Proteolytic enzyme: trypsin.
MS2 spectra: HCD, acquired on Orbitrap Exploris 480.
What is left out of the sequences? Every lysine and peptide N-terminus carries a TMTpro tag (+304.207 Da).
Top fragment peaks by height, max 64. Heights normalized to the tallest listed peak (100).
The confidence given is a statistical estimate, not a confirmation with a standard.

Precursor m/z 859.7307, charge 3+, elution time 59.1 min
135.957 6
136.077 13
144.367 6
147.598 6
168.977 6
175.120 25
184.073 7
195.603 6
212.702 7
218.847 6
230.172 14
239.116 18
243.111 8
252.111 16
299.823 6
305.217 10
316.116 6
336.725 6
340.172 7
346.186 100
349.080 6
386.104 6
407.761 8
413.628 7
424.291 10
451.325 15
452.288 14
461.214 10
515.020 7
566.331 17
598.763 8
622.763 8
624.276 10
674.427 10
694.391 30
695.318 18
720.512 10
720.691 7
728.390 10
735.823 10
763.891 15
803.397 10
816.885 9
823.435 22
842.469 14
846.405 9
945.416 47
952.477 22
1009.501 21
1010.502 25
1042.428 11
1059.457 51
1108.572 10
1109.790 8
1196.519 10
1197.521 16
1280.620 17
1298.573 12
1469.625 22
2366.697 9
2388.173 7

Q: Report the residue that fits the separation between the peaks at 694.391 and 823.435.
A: The distance between the peaks is 129.044, which fits the residue mass of glutamate (E), 129.043.

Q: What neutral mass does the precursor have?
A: First m/z − 1.00728, then × 3: 2576.170 Da.

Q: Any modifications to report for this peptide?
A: No modification to report.

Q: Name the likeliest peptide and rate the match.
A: FNQEEGVGDTHNSYAYDGNR - confident, 99%

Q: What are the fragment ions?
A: 136.077: Imm-Y, 175.120: y1, 239.116: int(TH), 243.111: int(NQ), 252.111: int(HN), 305.217: cleaved tag, 316.116: int(EEG), 346.186: y3, 424.291: a1, 452.288: b1, 461.214: y4, 566.331: b2, 598.763: y10^2, 624.276: y5, 694.391: b3, 695.318: y6, 816.885: b12^2, 823.435: b4, 945.416: y8, 952.477: b5, 1009.501: b6, 1010.502: b6 iso1, 1042.428: y9-NH3, 1059.457: y9, 1108.572: b7, 1196.519: y10, 1280.620: b9, 1469.625: y13

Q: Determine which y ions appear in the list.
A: y1, y3, y4, y5, y6, y8, y9, y10 and y13.

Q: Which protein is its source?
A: E3 ubiquitin-protein ligase RNF123 (Rnf123, Q5XPI3), residues 158 to 177.

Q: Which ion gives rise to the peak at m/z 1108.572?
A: m/z 1108.572 is labelled b7, which refers to the first 7 residues (FNQEEGV), charge 1+.

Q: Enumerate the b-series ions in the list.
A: b1, b2, b3, b4, b5, b6, b7, b9 and b12.